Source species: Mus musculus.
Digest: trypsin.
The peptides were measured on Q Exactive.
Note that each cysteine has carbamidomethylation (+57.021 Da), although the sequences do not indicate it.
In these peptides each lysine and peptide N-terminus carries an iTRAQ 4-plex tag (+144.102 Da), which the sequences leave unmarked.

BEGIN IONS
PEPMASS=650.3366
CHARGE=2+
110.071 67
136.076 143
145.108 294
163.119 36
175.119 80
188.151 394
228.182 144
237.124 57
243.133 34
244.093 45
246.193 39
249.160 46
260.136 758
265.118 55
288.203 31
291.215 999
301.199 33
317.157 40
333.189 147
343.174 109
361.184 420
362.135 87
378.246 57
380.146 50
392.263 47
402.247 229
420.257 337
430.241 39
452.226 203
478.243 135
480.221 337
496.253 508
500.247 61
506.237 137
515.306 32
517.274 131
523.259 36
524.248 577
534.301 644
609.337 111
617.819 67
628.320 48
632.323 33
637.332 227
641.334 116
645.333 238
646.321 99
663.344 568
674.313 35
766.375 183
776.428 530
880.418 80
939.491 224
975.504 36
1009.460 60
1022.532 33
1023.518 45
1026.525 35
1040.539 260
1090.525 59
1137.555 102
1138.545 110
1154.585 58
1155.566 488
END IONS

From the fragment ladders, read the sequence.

A precursor at m/z 650.3366 with charge 2+ means a neutral mass of 1298.659 Da.

From the C-terminus, the y series, with water plus one proton (19.018) as its origin:
y1 291.215: +272.197 = K(+144.10)
y2 420.257: +129.042 = E
y3 534.301: +114.044 = N
y4 663.344: +129.043 = E
y5 776.428: +113.084 = L/I
y6 939.491: +163.063 = Y
y7 1040.539: +101.048 = T
Last y ion to MH+: 259.13 = D with the terminal +144.10

b ions in order from the N-terminus, measured from a proton (1.007):
b1 260.136: +259.129 = D with the terminal +144.10
b2 361.184: +101.048 = T
b3 524.248: +163.064 = Y
b4 637.332: +113.084 = L/I
b5 766.375: +129.043 = E
b6 880.418: +114.043 = N
b7 1009.460: +129.042 = E
The whole peptide (MH+ - H2O) lies 272.20 above the last b ion, matching K(+144.10)

The spectrum matches DTYLENEK, whose calculated mass is 1298.660 Da. Telling L from I takes more than these masses.

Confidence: 99%
Ion assignments: 291.215 y1, 420.257 y2, 534.301 y3, 663.344 y4, 776.428 y5, 939.491 y6, 1040.539 y7, 260.136 b1, 361.184 b2, 524.248 b3, 637.332 b4, 766.375 b5, 880.418 b6, 1009.460 b7, 402.247 y2-H2O, 517.274 y3-NH3, 645.333 y4-H2O, 646.321 y4-NH3, 1022.532 y7-H2O, 1023.518 y7-NH3, 343.174 b2-H2O, 506.237 b3-H2O, 333.189 a2, 496.253 a3, 609.337 a4, 641.334 precursor-H2O^2, 237.124 int. TY-CO, 243.133 int. LE, 244.093 int. EN, 265.118 int. TY, 136.076 imm(Y), 145.108 intact tag